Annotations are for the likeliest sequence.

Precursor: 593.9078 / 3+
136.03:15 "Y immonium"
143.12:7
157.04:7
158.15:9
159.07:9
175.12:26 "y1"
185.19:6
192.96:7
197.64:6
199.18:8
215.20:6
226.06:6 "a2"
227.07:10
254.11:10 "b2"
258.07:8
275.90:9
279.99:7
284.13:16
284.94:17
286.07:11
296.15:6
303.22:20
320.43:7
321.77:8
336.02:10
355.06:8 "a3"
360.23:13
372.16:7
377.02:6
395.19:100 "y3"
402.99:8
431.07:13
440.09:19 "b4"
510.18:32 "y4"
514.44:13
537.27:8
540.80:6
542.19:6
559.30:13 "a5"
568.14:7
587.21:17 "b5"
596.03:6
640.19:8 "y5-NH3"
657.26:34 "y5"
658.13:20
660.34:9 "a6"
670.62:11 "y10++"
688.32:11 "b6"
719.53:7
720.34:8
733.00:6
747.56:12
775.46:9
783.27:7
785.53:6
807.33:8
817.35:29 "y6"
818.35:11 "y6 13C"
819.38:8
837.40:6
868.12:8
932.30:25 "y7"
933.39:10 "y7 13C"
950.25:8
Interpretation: (cam)-VPEGFTC(cam)DC(cam)FDGYR, fairly high, 90%
PTMs: carbamidomethylation on the N-terminus, carbamidomethylation on C7 and carbamidomethylation on C9 | Chemical formula: C76H106N20O26S2 | Calculated monoisotopic mass: 1778.7029 Da | Precursor mass error: -0.7 ppm | Intensity explained: 50% | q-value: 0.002 | Stretches of unproven order: V1-P2, E3-G4, G12-Y13

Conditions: Peptides were produced with trypsin as the protease. Fragmentation was done with HCD. Expect fragment mass errors of up to 0.5 m/z.